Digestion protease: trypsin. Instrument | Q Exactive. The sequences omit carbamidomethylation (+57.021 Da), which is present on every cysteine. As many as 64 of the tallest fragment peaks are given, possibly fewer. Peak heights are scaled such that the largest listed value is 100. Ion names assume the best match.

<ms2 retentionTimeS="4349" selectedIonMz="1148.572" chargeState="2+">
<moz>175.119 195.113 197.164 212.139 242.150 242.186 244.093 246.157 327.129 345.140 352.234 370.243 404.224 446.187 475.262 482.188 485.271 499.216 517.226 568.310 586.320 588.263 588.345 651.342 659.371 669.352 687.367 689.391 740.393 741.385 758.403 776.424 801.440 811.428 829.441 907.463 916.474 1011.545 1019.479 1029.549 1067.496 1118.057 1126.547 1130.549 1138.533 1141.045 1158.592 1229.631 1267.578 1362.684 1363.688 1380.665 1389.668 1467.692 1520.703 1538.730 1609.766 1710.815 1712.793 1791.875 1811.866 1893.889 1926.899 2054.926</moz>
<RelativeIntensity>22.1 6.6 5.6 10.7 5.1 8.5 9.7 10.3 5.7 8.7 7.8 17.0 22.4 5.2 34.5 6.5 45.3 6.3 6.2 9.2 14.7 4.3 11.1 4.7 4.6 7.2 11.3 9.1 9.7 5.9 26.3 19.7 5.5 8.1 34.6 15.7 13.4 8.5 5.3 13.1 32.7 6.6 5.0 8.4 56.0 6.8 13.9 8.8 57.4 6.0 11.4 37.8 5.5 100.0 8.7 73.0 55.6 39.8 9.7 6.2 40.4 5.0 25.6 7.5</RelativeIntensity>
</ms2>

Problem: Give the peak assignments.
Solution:
- 175.119: y1+
- 246.157: y2+
- 404.224: y4+
- 475.262: y5+
- 588.345: y6+
- 689.391: y7+
- 776.424: y8+
- 907.463: y9+
- 1067.496: y10+
- 1138.533: y11+
- 1267.578: y12+
- 1380.665: y13+
- 1467.692: y14+
- 1538.730: y15+
- 1609.766: y16+
- 1710.815: y17+
- 1811.866: y18+
- 1926.899: y19+
- 2054.926: y20+
- 242.186: b2+
- 370.243: b3+
- 485.271: b4+
- 586.320: b5+
- 687.367: b6+
- 758.403: b7+
- 829.441: b8+
- 916.474: b9+
- 1029.549: b10+
- 1158.592: b11+
- 1229.631: b12+
- 1389.668: b13+
- 1520.703: b14+
- 352.234: b3-H2O+
- 568.310: b5-H2O+
- 669.352: b6-H2O+
- 740.393: b7-H2O+
- 741.385: b7-NH3+
- 811.428: b8-H2O+
- 1011.545: b10-H2O+
- 659.371: a6+
- 242.150: IQ internal
- 244.093: QD internal
- 327.129: QDT-H2O internal
- 345.140: QDT internal
- 446.187: QDTT internal

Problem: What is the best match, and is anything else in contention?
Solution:
  KIQDTTAASLEACMSTIAGTAR, 99%

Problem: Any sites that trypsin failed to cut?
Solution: Yes; the enzyme missed 1, after K1.